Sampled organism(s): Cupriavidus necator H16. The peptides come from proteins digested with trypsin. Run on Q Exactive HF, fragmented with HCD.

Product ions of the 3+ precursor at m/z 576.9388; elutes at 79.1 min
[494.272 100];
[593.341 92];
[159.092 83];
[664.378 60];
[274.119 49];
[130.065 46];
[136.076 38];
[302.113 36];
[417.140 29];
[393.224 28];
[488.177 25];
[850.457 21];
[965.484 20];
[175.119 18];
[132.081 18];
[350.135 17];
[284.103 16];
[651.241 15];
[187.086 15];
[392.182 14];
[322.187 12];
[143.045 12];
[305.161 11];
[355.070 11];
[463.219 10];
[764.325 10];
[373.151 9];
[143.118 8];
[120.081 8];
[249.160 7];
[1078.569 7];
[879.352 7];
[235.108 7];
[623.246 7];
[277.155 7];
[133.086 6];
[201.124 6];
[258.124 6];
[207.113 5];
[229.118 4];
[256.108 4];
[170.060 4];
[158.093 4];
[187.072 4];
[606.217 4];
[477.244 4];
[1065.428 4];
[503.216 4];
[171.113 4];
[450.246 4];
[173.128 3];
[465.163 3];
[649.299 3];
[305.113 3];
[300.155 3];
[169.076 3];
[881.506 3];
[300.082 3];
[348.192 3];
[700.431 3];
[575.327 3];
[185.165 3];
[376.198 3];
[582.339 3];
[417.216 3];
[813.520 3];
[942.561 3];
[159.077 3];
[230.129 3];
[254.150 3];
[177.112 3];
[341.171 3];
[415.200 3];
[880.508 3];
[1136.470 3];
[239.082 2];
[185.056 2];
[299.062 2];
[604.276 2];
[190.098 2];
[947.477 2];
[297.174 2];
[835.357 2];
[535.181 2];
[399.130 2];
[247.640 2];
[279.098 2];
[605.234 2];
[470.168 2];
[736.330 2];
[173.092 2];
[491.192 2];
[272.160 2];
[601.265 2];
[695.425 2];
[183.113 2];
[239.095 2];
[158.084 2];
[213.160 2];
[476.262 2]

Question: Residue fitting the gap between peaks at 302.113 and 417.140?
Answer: The spacing of 115.027 matches aspartate (D), whose residue mass is 115.027.

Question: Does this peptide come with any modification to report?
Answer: Nope.

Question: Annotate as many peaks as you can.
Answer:
y1: 175.119
y2: 322.187
y3: 393.224
y4: 494.272
y4++: 247.640
y5: 593.341
y5++: 297.174
y6: 664.378
y7: 850.457
y8: 965.484
y9: 1078.569
b2: 302.113
b3: 417.140
b4: 488.177
b5: 651.241
b6: 764.325
b7: 879.352
b8: 1065.428
b9: 1136.470
y1-NH3: 158.093
y2-NH3: 305.161
y3-NH3: 376.198
y4-H2O: 476.262
y4-NH3: 477.244
y5-H2O: 575.327
y7-NH3++: 417.216
y8-H2O: 947.477
b2-H2O: 284.103
b3-H2O: 399.130
b4-H2O: 470.168
a2: 274.119
a5: 623.246
a6: 736.330
int. AV-CO: 143.118
int. DA-CO: 159.077
int. AV: 171.113
int. TA: 173.092
int. VT-CO: 173.128
int. VT-H2O: 183.113
int. DA: 187.072
int. VT: 201.124
int. AY-CO: 207.113
int. LD: 229.118
int. WA-CO: 230.129
int. AY: 235.108
int. YL-CO: 249.160
int. AVT-H2O: 254.150
int. WA: 258.124
int. AVT: 272.160
int. YL: 277.155
int. AYL: 348.192
int. DAY: 350.135
int. WDA: 373.151
int. YLD: 392.182
int. LDW: 415.200
int. DAYL: 463.219
Imm-F: 120.081
Imm-Y: 136.076
Imm-W: 159.092

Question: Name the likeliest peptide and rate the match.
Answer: DWDAYLDWAVTAFR
Estimated probability: 99%
Other contenders: n/a

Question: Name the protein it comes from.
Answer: 5-methyltetrahydropteroyltriglutamate--homocysteine methyltransferase (metE, Q0K0V6), residues 614 to 627.

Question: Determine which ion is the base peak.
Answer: What appears at m/z 494.272 is y4, namely the last 4 residues (TAFR), charge 1+.